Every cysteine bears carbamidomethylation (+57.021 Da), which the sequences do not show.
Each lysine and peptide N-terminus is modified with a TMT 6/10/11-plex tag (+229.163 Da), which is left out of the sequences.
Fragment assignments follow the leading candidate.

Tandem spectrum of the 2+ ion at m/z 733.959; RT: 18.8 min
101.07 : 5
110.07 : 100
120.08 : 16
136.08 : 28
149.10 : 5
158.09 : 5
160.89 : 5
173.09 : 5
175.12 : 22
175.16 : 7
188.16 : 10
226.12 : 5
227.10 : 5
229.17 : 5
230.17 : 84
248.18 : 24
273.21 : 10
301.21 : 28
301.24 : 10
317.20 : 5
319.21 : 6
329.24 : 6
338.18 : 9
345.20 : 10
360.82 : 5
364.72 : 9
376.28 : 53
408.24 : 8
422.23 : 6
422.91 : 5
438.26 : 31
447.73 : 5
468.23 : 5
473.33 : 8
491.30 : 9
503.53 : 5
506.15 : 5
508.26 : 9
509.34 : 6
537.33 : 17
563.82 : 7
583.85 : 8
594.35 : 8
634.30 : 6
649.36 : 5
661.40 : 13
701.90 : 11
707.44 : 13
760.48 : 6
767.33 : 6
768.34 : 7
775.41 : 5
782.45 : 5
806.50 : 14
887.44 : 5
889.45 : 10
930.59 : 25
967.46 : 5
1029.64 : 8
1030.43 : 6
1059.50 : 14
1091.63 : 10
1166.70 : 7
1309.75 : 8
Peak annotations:
376.28  y1 +K
491.30  y2 +D
661.40  y4 +AV
760.48  y5 +V
930.59  y7 +GL
1029.64  y8 +V
1166.70  y9 +H
583.85  y9^2
301.21  b1 +A
438.26  b2 +H
537.33  b3 +V
594.35  b4 +G
707.44  b5 +L
806.50  b6 +V
1091.63  b9 +AVD
273.21  a1
509.34  a3
110.07  immonium H
230.17  whole tag
Assignment: AHVGLVAVDK - very strong
Molecular formula: C61[13C]8H117N15[15N]2O17
Share of listed intensity explained: 56%
Backbone bonds with an ion: 8 of 9
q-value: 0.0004
Measured neutral mass: 1465.903 Da
Order taken from the database: A7-V8

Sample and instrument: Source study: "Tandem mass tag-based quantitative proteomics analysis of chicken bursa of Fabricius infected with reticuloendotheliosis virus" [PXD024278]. The origin of the sample is Gallus gallus. Sample conditions: strain: specific-pathogen-free chicken; material: bursa of Fabricius; fraction: 5. The sample was digested using trypsin. Precursors were fragmented using HCD; instrument: Q Exactive Plus.